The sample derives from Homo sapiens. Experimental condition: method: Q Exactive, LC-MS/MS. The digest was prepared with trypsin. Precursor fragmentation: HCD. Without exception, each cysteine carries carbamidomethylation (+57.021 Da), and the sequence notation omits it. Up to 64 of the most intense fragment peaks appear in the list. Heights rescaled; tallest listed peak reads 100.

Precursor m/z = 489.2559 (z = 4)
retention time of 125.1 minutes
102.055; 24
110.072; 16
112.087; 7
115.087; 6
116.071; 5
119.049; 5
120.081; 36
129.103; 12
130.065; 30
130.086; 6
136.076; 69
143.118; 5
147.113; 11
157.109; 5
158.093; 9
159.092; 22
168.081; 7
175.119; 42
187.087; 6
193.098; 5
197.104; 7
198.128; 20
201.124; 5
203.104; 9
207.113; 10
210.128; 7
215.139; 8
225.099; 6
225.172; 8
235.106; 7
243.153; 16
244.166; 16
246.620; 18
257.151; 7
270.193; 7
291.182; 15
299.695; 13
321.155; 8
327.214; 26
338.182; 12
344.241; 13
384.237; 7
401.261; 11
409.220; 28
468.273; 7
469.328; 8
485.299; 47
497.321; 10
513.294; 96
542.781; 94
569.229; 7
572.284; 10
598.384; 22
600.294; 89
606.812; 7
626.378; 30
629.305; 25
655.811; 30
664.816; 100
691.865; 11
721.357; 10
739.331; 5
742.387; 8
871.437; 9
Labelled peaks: 175.119 (y1 +R); 338.182 (y2 +Y); 409.220 (y3 +A); 572.284 (y4 +Y); 629.305 (y5 +G); 742.387 (y6 +L); 871.437 (y7 +E); 542.781 (y9^2 +GR); 600.294 (y10^2 +D); 664.816 (y11^2 +E); 721.357 (y12^2 +L); 270.193 (b2 +RL); 327.214 (b3 +G); 513.294 (b4 +W); 257.151 (b4^2); 626.378 (b5 +L); 606.812 (b10^2); 691.865 (b12^2 +LG); 157.109 (y1-H2O); 158.093 (y1-NH3); 321.155 (y2-NH3); 655.811 (y11-H2O^2); 485.299 (a4); 598.384 (a5); 207.113 (int. YA-CO); 235.106 (int. YA); 102.055 (imm E); 112.087 (imm R-NH3); 136.076 (imm Y); 159.092 (imm W)
Candidate: RLGWLEDGRELGYAYR [99%]
Molecular formula: C88H132N26O25 | Theoretical neutral mass: 1952.9857 Da | Intensity explained: 70% | Protein: Peroxisomal acyl-coenzyme A oxidase 2 (ACOX2, Q99424) | Residues: 93-108 | Protein's organism: Homo sapiens